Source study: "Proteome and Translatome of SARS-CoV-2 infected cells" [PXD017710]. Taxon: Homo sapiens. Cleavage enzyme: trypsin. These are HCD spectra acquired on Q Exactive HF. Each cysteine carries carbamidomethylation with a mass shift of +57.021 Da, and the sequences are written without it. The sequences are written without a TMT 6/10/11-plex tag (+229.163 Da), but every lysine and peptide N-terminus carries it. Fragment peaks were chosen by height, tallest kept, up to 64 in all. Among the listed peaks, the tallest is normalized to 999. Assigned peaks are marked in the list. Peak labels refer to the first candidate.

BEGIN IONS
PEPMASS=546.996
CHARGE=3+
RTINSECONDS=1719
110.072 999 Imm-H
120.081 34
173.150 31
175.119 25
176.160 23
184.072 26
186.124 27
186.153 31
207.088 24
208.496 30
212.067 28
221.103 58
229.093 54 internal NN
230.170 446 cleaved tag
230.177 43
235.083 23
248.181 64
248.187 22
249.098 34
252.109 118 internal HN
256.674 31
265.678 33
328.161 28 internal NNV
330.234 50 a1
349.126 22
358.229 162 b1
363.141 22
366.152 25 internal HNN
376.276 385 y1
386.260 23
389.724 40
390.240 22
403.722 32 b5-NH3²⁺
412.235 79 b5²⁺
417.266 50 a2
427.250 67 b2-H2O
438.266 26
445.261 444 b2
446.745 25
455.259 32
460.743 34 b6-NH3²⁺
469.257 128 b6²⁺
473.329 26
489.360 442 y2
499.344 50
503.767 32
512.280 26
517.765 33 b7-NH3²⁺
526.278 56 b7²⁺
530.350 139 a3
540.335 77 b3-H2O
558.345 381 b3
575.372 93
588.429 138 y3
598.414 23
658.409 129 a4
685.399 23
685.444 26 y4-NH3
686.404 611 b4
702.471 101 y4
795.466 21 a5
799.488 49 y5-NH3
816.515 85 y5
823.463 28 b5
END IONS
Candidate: QSIQHNNVLK
Probability correct: 0.99
Molecular formula: C66[13C]8H125N19[15N]2O20
Share of listed intensity explained: 83%
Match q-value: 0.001
Source protein: DENN domain-containing protein 4C (DENND4C, Q5VZ89)
Position in protein: 1817-1826
Taxon: Homo sapiens
Measured neutral mass: 1637.966 Da